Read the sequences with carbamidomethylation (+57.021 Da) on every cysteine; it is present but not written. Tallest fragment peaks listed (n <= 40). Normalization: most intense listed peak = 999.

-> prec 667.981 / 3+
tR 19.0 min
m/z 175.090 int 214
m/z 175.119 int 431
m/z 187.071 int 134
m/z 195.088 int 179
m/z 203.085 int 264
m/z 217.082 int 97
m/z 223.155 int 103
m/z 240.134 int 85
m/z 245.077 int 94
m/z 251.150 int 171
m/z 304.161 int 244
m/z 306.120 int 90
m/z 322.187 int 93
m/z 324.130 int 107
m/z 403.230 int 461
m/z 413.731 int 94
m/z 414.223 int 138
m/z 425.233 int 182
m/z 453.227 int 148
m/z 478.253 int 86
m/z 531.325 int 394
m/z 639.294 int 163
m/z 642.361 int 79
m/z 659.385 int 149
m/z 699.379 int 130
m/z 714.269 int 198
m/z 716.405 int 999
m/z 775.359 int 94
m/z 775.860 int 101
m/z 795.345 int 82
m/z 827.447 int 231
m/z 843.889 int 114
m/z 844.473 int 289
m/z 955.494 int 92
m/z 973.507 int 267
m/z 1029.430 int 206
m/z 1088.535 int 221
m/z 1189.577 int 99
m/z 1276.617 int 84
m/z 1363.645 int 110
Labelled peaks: 175.119 y1, 304.161 y2, 403.230 y3, 531.325 y4, 659.385 y5, 716.405 y6, 973.507 y8, 1088.535 y9, 1189.577 y10, 1276.617 y11, 1363.645 y12, 775.359 y14^2+, 843.889 y15^2+, 203.085 b2, 453.227 b4, 639.294 b6, 1029.430 b10, 642.361 y5-17, 699.379 y6-17, 413.731 y7-18^2+, 414.223 y7-17^2+, 955.494 y8-18, 478.253 y8-18^2+, 795.345 b8-18, 175.090 a2, 425.233 a4, 187.071 int(GE), 195.088 int(HG), 217.082 int(ES), 223.155 int(LH-28), 245.077 int(DE), 251.150 int(LH), 306.120 int(HGE-18), 322.187 int(ALH), 324.130 int(HGE), 775.860 y14^2+ 13C
What it could be:
1) MALHGESSTDEQGQKVER | confident, 99%
Elemental formula: C80H132N26O32S | Calculated monoisotopic mass: 2000.9222 Da | Protein match: Small ribosomal subunit protein eS1 (RPS1, A0A175WDK0) | Residues: 229-246 | Precursor neutral mass: 2000.921 Da | Order not shown by the fragments: M1-A2, G5-E6, E11-Q12

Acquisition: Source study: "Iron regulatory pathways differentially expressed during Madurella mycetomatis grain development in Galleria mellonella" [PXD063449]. Sample origin: Madurella mycetomatis. Sample details: strain: MM55; material: mycelia; treatment: iron limitation; time: 7 days; medium: iron-deplete yeast nitrogen base with glucose and glutamine, pH 6.5; extract: SDS lysate, FASP tryptic digest. The protease here was trypsin. Peptides were fragmented with HCD and the spectra were recorded on Q Exactive.